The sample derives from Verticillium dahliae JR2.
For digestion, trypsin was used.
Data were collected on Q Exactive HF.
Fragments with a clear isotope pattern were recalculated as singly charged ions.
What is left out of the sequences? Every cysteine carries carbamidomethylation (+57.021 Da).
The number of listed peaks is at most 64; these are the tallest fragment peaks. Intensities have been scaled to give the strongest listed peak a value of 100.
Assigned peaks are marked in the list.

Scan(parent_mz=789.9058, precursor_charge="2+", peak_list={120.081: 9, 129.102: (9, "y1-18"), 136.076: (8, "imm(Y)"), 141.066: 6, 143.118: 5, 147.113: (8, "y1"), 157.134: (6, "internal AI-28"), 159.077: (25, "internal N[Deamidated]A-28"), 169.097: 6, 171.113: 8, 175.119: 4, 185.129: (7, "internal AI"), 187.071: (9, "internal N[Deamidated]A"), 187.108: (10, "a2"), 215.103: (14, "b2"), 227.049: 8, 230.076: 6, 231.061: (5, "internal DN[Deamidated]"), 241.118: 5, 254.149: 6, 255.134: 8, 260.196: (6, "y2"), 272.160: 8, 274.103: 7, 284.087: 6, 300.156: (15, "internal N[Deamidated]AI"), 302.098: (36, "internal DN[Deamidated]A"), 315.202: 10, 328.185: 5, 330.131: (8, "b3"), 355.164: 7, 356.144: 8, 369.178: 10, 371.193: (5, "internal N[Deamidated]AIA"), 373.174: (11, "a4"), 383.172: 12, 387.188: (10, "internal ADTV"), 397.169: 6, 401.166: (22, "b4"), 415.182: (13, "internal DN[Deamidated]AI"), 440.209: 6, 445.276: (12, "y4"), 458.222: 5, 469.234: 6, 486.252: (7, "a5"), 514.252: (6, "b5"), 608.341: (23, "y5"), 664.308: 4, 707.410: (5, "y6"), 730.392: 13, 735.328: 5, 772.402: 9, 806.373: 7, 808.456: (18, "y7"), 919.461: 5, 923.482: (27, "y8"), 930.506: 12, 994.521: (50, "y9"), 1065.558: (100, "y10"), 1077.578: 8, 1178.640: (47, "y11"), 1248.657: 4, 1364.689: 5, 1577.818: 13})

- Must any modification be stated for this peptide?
  Yes, record deamidation on N3.

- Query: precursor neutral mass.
  Subtract 1.00728 from the m/z and multiply the result by 2: 1577.797 Da.

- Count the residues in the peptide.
  The peptide is 15 residues long.

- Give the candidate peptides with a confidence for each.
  {"VDN[Deamidated]AIAADTVYNAIK": "high, 99%"}